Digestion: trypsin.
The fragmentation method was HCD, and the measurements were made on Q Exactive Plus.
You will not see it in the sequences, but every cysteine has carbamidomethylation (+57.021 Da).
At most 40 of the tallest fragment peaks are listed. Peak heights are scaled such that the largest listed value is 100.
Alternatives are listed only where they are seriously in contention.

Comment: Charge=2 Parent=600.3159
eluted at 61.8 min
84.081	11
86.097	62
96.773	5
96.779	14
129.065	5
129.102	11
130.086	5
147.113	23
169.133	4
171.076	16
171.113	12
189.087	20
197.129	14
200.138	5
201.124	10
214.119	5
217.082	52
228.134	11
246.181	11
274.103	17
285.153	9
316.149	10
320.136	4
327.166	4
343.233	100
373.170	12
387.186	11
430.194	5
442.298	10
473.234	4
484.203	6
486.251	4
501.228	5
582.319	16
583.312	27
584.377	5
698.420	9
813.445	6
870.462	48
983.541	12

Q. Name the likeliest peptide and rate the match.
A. TDLGDNAAVPVK
Confidence: 0.99
Next best: none

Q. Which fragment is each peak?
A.
m/z 147.113: y1
m/z 246.181: y2
m/z 343.233: y3
m/z 442.298: y4
m/z 584.377: y6
m/z 698.420: y7
m/z 813.445: y8
m/z 870.462: y9
m/z 983.541: y10
m/z 217.082: b2
m/z 387.186: b4
m/z 129.102: y1-H2O
m/z 130.086: y1-NH3
m/z 484.203: b5-H2O
m/z 189.087: a2
m/z 169.133: internal VP-CO
m/z 171.113: internal LG
m/z 197.129: internal VP
m/z 84.081: immonium K-NH3
m/z 86.097: immonium L/I

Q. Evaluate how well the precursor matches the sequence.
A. The mass error is -1.8 ppm, as the calculated m/z is 600.3170.

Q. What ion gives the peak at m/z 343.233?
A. Ion: y3. m/z: 343.233. Corresponds to the last 3 residues (PVK), charge 1+.